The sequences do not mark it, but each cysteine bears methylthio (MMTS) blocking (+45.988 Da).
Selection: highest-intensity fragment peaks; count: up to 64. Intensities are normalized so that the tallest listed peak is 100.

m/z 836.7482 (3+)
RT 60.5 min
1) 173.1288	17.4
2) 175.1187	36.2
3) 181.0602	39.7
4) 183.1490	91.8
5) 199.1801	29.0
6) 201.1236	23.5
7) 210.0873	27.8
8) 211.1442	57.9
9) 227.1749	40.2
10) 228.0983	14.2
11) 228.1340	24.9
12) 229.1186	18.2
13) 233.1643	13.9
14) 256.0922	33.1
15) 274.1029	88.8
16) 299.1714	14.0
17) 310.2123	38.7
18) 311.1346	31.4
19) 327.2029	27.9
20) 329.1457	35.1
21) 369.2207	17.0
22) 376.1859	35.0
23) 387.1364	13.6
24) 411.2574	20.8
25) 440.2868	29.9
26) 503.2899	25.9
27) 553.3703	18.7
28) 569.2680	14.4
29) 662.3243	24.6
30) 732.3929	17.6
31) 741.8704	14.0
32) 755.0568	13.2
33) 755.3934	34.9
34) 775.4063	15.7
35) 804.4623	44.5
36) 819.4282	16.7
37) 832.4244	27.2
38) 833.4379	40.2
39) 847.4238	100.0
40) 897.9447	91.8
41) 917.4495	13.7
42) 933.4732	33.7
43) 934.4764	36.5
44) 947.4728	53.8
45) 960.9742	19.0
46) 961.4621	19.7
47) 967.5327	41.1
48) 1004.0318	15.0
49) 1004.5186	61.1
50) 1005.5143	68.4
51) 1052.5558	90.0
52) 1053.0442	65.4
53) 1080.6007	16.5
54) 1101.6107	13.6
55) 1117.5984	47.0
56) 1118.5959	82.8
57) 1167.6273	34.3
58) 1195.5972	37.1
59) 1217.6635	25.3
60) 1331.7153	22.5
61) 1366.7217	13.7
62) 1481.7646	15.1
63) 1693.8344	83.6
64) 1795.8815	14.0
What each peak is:
175.1187  y1
256.0922  b3-H2O
274.1029  b3
310.2123  PIV internal
387.1364  b4-H2O
411.2574  PIVT internal
503.2899  y4
804.4623  y7
847.4238  y15++
897.9447  y16++
947.4728  y17++
967.5327  y8
1004.0318  y18++
1052.5558  y19++
1080.6007  y9
1167.6273  y10
1366.7217  y12
1481.7646  y13
1693.8344  y15
Ranking:
1. ESGMPIVTPDDAQSLYSTLKAER, 99%
Modified residues: none | Molecular formula: C107H174N28O39S | Precursor mass error: +0.6 ppm | Intensity explained: 38% | Cleavages seen: 14 of 22 | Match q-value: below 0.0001

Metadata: Organism(s): Diaphorina citri. Proteolytic enzyme: trypsin. The instrument used was Q Exactive.